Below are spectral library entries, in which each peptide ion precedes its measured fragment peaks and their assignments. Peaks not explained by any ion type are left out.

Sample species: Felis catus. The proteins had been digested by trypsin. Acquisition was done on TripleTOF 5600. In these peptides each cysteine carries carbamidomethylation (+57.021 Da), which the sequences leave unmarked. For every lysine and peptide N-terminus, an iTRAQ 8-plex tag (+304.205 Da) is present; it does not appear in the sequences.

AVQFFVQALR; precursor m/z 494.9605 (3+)
m/z 175.1201: 13 <y1>; m/z 271.1787: 13 <y2-NH3>;
m/z 288.2023: 7 <y2>; m/z 299.1725: 12 <int(VQA)>;
m/z 305.2108: 11 <intact tag>; m/z 348.2566: 10 <a1>;
m/z 359.2397: 7 <y3>; m/z 376.2460: 100 <b1>;
m/z 470.2737: 9 <y4-NH3>; m/z 475.3193: 26 <b2>;
m/z 487.3009: 20 <y4>; m/z 575.3895: 5 <a3>;
m/z 586.3617: 29 <y5>; m/z 603.3663: 33 <b3>;
m/z 733.4141: 14 <b4-NH3>; m/z 750.4510: 10 <b4>;
m/z 880.5095: 18 <y7>
Estimated confidence: 99%

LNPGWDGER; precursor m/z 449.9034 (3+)
m/z 159.0921: 83 <imm W>; m/z 175.1180: 78 <y1>;
m/z 361.1831: 100 <y3>; m/z 418.2917: 82 <b1>;
m/z 476.2015: 48 <y4>; m/z 532.3422: 61 <b2>;
m/z 662.2984: 24 <y5>; m/z 719.3017: 72 <y6>;
m/z 816.3690: 56 <y7>
Estimated confidence: 99%